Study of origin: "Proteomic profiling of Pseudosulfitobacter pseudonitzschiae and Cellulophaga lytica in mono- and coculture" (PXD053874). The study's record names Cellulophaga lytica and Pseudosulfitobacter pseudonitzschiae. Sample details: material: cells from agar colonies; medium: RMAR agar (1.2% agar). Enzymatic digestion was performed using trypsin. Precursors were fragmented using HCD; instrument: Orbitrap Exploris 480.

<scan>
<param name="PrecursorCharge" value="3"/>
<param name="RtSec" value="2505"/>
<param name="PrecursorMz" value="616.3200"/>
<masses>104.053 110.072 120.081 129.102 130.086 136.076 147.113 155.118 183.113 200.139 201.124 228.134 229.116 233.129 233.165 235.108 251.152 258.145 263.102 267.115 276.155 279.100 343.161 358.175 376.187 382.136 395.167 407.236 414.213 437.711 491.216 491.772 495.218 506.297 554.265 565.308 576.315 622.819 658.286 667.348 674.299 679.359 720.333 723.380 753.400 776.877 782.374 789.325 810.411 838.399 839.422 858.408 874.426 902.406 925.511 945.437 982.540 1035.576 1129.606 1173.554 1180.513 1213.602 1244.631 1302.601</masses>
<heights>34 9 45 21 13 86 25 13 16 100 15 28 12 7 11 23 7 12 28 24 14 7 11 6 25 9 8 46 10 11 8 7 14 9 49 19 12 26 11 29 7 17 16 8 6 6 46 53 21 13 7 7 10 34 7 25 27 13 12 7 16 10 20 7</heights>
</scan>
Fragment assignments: immonium F at 120.08, y1-H2O at 129.10, y1-NH3 at 130.09, immonium Y at 136.08, y1 at 147.11, a2 at 200.14, internal-LD-CO at 201.12, b2 at 228.13, internal-LD at 229.12, internal-DF-CO at 235.11, internal-DF at 263.10, b3 at 343.16, internal-LDF at 376.19, internal-DFID at 491.22, y9(2+) at 491.77, y4 at 506.30, y10(2+) at 565.31, y11(2+) at 622.82, y12(2+) at 679.36, y14(2+) at 810.41, y8 at 925.51, y9 at 982.54, y10 at 1129.61, y11 at 1244.63
Sequence: NLDFIDFGSGFKVPYK 99%
Mods: none | Monoisotopic mass: 1845.9301 Da | Mass error: +4.3 ppm | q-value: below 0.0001 | Protein match: Diaminopimelate decarboxylase (lysA, F0RFY0) | Species: Cellulophaga lytica | Precursor neutral mass: 1845.938 Da | Residues whose order the peaks leave open: N1-L2, S9-K12, V13-Y15
Likely also present: MYLHEDIYDIFMEK [z=3] - y2 at 276.16, y4 at 554.27, y5 at 667.35, b5 at 674.30, y6 at 782.37, b6 at 789.33, b7 at 902.41, y7 at 945.44, y9 at 1173.55, y10 at 1302.60